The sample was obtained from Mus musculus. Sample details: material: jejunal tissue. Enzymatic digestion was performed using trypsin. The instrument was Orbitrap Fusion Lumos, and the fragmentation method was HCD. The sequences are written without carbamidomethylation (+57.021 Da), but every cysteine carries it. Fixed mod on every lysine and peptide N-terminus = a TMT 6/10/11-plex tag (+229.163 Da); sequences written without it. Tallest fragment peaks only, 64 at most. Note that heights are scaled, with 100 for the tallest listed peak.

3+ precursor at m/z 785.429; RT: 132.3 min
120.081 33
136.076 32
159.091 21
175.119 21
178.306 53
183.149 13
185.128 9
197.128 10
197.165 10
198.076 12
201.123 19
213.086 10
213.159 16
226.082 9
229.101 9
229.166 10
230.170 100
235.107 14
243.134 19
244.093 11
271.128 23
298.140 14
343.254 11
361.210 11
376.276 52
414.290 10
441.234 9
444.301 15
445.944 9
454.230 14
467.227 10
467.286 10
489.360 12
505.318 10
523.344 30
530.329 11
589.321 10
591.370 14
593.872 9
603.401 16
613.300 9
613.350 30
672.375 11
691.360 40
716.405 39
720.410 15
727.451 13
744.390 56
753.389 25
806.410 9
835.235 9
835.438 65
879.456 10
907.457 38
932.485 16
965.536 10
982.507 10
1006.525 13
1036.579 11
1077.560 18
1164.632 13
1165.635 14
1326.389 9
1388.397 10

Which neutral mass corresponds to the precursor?
2353.265 Da, which is the difference m/z − 1.00728 multiplied by 3.

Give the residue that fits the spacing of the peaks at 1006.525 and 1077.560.
The gap is 71.035, which matches alanine (A), residue mass 71.037.

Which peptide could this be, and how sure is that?
NTPAMYVAIQAVLSLYASGR
Chance of being right: 0.99
Could also be: n/a

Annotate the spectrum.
{"immonium Y": 136.076, "y1": 175.119, "whole tag": 230.170, "b4": 613.350, "b5": 744.390, "y7": 753.389, "a6": 879.456, "b6": 907.457, "y9": 965.536, "b7": 1006.525, "y10": 1036.579, "b8": 1077.560, "y11": 1164.632, "y11 13C": 1165.635}

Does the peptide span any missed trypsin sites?
None present.

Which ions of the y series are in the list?
y1, y7, y9, y10 and y11.